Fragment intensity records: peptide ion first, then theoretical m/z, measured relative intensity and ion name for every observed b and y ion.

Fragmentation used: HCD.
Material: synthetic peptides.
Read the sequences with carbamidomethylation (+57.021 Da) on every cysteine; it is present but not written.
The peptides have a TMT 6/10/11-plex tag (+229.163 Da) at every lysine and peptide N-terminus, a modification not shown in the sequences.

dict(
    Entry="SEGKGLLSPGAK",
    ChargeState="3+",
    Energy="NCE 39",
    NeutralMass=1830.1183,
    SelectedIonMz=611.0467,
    ions={301.197: (13, "y4²⁺"), 317.202: (17, "b1"), 344.713: (1, "y5²⁺"), 376.276: (35, "y1"), 430.766: (6, "b4²⁺"), 446.245: (14, "b2"), 459.276: (24, "b5²⁺"), 503.266: (5, "b3"), 504.334: (23, "y3"), 515.818: (58, "b6²⁺"), 572.361: (44, "b7²⁺"), 601.387: (100, "y4"), 615.877: (43, "b8²⁺"), 664.937: (2, "y9²⁺"), 688.419: (39, "y5"), 692.914: (8, "b10²⁺"), 693.448: (14, "y10²⁺"), 728.432: (4, "b11²⁺"), 757.969: (5, "y11²⁺"), 801.503: (23, "y6"), 860.524: (2, "b4"), 914.587: (3, "y7"), 917.546: (3, "b5"), 971.609: (5, "y8"), 1030.630: (7, "b6"), 1143.714: (6, "b7"), 1230.746: (4, "b8")}
)

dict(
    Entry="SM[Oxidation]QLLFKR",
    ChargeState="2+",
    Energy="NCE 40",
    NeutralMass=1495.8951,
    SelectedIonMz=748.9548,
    ions={175.119: (100, "y1"), 317.202: (64, "b1"), 517.340: (11, "y6²⁺"), 532.377: (11, "y2"), 592.296: (11, "b3"), 679.445: (17, "y3"), 792.529: (21, "y4"), 905.613: (24, "y5"), 1033.672: (26, "y6")}
)

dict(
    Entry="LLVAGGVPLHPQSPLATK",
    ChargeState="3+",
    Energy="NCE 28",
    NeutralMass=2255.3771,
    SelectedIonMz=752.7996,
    ions={343.254: (5, "b1"), 376.276: (20, "y1"), 423.268: (5, "y6²⁺"), 456.338: (15, "b2"), 477.323: (10, "y2"), 535.824: (60, "y8²⁺"), 555.407: (10, "b3"), 593.879: (100, "b10²⁺"), 604.353: (15, "y9²⁺"), 626.444: (15, "b4"), 683.465: (5, "b5"), 706.435: (20, "b12²⁺"), 709.422: (30, "y11²⁺"), 740.487: (10, "b6"), 749.951: (35, "b13²⁺"), 758.497: (50, "y5"), 815.978: (10, "y14²⁺"), 839.555: (65, "b7"), 845.529: (25, "y6"), 851.496: (10, "y15²⁺"), 890.538: (5, "b16²⁺"), 901.030: (15, "y16²⁺"), 957.572: (10, "y17²⁺"), 1049.692: (50, "b9"), 1070.641: (95, "y8"), 1186.751: (35, "b10")}
)

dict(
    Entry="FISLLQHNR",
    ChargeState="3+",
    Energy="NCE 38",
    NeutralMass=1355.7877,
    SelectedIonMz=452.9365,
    ions={175.119: (21, "y1"), 213.614: (11, "y3²⁺"), 289.162: (20, "y2"), 334.185: (2, "y5²⁺"), 377.239: (42, "b1"), 426.221: (45, "y3"), 490.323: (47, "b2"), 554.279: (46, "y4"), 577.355: (100, "b3"), 667.363: (21, "y5"), 690.439: (31, "b4"), 780.448: (3, "y6"), 803.523: (5, "b5"), 867.480: (3, "y7")}
)

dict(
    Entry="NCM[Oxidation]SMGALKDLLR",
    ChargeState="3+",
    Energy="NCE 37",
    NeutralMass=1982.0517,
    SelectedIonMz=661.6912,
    ions={175.119: (63, "y1"), 288.203: (7, "y2"), 344.213: (21, "b1"), 401.287: (100, "y3"), 437.290: (2, "y5²⁺"), 493.832: (5, "y6²⁺"), 504.244: (16, "b2"), 516.314: (7, "y4"), 529.350: (7, "y7²⁺"), 557.861: (14, "y8²⁺"), 623.381: (23, "y9²⁺"), 651.279: (5, "b3"), 666.897: (18, "y10²⁺"), 734.380: (4, "b9²⁺"), 738.311: (14, "b4"), 791.893: (44, "b10²⁺"), 820.430: (7, "y12²⁺"), 848.435: (9, "b11²⁺"), 904.977: (11, "b12²⁺"), 926.373: (4, "b6"), 986.656: (7, "y6"), 997.410: (4, "b7"), 1057.693: (5, "y7"), 1114.715: (14, "y8"), 1245.755: (4, "y9"), 1332.787: (4, "y10")}
)

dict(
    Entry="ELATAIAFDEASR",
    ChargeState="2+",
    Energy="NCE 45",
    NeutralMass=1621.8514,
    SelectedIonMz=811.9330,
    ions={175.119: (49, "y1"), 262.151: (11, "y2"), 333.188: (33, "y3"), 359.213: (100, "b1"), 462.231: (66, "y4"), 472.297: (43, "b2"), 543.334: (37, "b3"), 577.258: (7, "y5"), 644.382: (42, "b4"), 715.419: (51, "b5"), 724.326: (3, "y6"), 795.363: (6, "y7"), 828.503: (14, "b6"), 899.540: (7, "b7"), 908.447: (3, "y8"), 979.484: (5, "y9"), 1080.532: (2, "y10"), 1151.569: (3, "y11"), 1264.653: (3, "y12")}
)

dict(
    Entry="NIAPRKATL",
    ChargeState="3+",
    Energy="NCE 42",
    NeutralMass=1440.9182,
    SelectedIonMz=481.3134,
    ions={132.102: (8, "y1"), 233.150: (9, "y2"), 344.213: (89, "b1"), 391.248: (11, "b5²⁺"), 409.276: (1, "y5²⁺"), 457.297: (100, "b2"), 457.803: (9, "y6²⁺"), 493.321: (11, "y7²⁺"), 528.334: (57, "b3"), 549.863: (8, "y8²⁺"), 625.387: (3, "b4"), 661.445: (11, "y4"), 781.488: (7, "b5"), 914.598: (2, "y6"), 985.636: (2, "y7")}
)

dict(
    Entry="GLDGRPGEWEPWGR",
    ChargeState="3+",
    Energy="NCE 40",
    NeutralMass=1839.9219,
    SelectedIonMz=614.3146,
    ions={175.119: (52, "y1"), 232.140: (10, "y2"), 258.140: (4, "y4²⁺"), 287.192: (12, "b1"), 364.716: (23, "b5²⁺"), 400.276: (15, "b2"), 418.220: (6, "y3"), 441.753: (3, "b7²⁺"), 480.222: (2, "y7²⁺"), 506.275: (25, "b8²⁺"), 557.259: (5, "y9²⁺"), 572.324: (15, "b4"), 635.310: (2, "y10²⁺"), 644.315: (12, "y5"), 663.836: (100, "b10²⁺"), 712.362: (15, "b11²⁺"), 721.334: (2, "y12²⁺"), 728.425: (3, "b5"), 777.876: (2, "y13²⁺"), 805.402: (5, "b12²⁺"), 830.394: (30, "y6"), 959.437: (8, "y7"), 1011.542: (2, "b8"), 1016.458: (17, "y8"), 1113.511: (60, "y9"), 1326.664: (2, "b10")}
)